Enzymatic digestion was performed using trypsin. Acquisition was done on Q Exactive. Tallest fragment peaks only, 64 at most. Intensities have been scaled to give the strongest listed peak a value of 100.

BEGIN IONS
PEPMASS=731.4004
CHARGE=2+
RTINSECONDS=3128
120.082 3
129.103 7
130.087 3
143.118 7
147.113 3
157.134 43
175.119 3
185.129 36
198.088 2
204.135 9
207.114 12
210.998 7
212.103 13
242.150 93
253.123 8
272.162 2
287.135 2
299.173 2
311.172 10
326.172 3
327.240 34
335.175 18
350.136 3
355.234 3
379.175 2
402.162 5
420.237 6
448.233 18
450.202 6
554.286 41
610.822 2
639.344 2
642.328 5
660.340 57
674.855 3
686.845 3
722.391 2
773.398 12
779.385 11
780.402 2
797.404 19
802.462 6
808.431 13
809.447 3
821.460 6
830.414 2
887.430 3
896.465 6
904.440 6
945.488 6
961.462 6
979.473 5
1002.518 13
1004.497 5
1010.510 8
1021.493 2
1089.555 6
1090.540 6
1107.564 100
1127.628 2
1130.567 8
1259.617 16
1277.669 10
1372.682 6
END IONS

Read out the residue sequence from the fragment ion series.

The precursor, m/z 731.4004 with charge state 2+, has neutral mass 1460.786 Da.

The y ladder begins at 19.018 (water plus a proton) and is read from the C-terminus:
y1 147.113: +128.095 = K
y2 204.135: +57.022 = G
y3 335.175: +131.040 = M
y4 450.202: +115.027 = D
y6 660.340: +210.138 = a gap that may be L/I + P (this step gives no order)
y7 797.404: +137.064 = H
y8 896.465: +99.061 = V
y9 1010.510: +114.045 = N
y10 1107.564: +97.054 = P
y12 1277.669: +170.105 = a gap that may be A + V, or G + L/I (this step gives no order)
Step from the final y ion to the whole peptide (MH+): 184.12 = a gap that may be A + L/I (this step gives no order)

The b ladder begins at 1.007 (a proton) and is read from the N-terminus:
b2 185.129: +184.122 = a gap that may be A + L/I (this step gives no order)
b3 242.150: +57.021 = G
b4 355.234: +113.084 = L/I
b? 802.462: +447.228 = a gap (residues unknown)
b? 1127.628: +325.166 = a gap (residues unknown)
MH+ less water exceeds the last b ion by 316.15, corresponding to a gap (residues unknown)

Partial sequence: {184.122}GLPNVH{210.138}DMGK. Any L could be I.

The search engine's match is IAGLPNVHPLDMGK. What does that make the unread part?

184.122 = IA (calculated 184.121)
210.138 = PL (calculated 210.137)
The peptide's calculated mass is 1460.781 Da.

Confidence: near certain
Matched peaks: 1107.564 (y10), 242.150 (b3), 660.340 (y6), 157.134 (a2), 554.286 (y10^2), 185.129 (b2), 327.240 (a4), 797.404 (y7), 335.175 (y3), 448.233 (internal-PNVH), 212.103 (internal-PN), 779.385 (y7-H2O), 311.172 (internal-PNV), 1277.669 (y12), 204.135 (y2), 1010.510 (y9), 129.103 (y1-H2O), 450.202 (y4), 896.465 (y8), 802.462 (b8), 1089.555 (y10-H2O), 1090.540 (y10-NH3), 642.328 (y6-H2O), 674.855 (y13^2), 326.172 (internal-PLD), 355.234 (b4), 147.113 (y1), 130.087 (y1-NH3), 722.391 (parent-H2O^2), 639.344 (y12^2), 1127.628 (b11), 610.822 (y11^2)